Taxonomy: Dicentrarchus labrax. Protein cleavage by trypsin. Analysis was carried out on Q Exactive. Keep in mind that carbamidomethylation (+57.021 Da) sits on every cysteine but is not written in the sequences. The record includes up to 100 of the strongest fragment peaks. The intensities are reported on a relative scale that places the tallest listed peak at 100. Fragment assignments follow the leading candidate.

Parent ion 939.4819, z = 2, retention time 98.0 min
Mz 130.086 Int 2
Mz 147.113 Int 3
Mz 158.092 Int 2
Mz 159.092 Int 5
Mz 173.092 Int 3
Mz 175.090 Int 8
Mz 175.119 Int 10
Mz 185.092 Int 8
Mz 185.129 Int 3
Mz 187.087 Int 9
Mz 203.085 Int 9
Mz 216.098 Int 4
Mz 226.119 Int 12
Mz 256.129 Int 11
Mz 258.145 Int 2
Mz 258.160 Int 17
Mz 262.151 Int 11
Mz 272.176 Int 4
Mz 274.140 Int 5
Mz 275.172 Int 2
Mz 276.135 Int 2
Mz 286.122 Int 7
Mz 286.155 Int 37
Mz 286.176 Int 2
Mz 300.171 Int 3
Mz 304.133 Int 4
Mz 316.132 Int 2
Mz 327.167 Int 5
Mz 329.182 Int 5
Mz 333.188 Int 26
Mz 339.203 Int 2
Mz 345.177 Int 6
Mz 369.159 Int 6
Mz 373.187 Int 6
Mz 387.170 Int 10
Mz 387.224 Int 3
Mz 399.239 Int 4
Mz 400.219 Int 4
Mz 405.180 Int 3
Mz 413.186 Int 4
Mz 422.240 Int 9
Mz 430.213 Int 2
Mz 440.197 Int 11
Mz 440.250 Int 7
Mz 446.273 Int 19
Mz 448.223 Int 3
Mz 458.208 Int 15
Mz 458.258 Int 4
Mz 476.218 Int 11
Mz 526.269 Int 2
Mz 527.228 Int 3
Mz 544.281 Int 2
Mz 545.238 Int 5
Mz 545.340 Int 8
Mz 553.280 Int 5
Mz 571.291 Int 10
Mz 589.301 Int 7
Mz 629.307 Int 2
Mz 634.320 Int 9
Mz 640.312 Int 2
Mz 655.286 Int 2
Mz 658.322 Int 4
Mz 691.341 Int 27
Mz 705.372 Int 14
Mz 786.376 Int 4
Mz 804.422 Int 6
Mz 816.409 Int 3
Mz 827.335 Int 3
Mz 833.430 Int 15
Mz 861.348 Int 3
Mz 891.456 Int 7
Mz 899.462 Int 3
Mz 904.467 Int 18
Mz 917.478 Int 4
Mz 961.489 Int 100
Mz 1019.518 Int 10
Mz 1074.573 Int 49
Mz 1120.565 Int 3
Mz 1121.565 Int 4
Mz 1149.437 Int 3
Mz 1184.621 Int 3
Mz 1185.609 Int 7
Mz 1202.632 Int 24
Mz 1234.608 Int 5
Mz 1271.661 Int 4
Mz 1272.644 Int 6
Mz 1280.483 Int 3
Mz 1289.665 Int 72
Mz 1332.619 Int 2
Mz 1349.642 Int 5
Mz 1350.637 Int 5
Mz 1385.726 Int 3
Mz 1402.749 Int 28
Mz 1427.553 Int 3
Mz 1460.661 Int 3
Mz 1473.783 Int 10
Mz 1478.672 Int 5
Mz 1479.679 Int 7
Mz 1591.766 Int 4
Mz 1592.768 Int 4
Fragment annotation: 175.119: y1 +R, 262.151: y2 +S, 333.188: y3 +A, 446.273: y4 +I, 545.340: y5 +V, 705.372: y6 +C, 833.430: y7 +Q, 904.467: y8 +A, 961.489: y9 +G, 1074.573: y10 +L, 1202.632: y11 +Q, 1289.665: y12 +S, 1402.749: y13 +L, 1473.783: y14 +A, 203.085: b2 +AM, 304.133: b3 +T, 405.180: b4 +T, 476.218: b5 +A, 589.301: b6 +L, 917.478: b9 +SQL, 158.092: y1-NH3, 816.409: y7-NH3, 1184.621: y11-H2O, 1185.609: y11-NH3, 1271.661: y12-H2O, 1272.644: y12-NH3, 1385.726: y13-NH3, 286.122: b3-H2O, 387.170: b4-H2O, 458.208: b5-H2O, 571.291: b6-H2O, 658.322: b7-H2O, 786.376: b8-H2O, 899.462: b9-H2O, 175.090: a2, 276.135: a3, 448.223: a5, 173.092: int TA, 185.129: int AL, 216.098: int SQ, 256.129: int TTA-H2O, 274.140: int TTA, 286.176: int TAL, 329.182: int LSQ, 387.224: int TTAL, 400.219: int ALSQ
Peptide: AMTTALSQLGAQCVIASR
ID confidence: 99%
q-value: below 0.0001
Neutral mass: 1876.949 Da
Residues whose order the peaks leave open: A1-M2
Apparently also in the isolation window: VWIEDNTGASIGPDFQK/2 at m/z 938.96, with 147.113: y1, 275.172: y2, 286.155: b2, 399.239: b3, 422.240: y3, 634.320: y5, 691.341: y6, 804.422: y7, 891.456: y8, 1019.518: y10, 1120.565: y11, 1234.608: y12, 1349.642: y13, 1478.672: y14, 1591.766: y15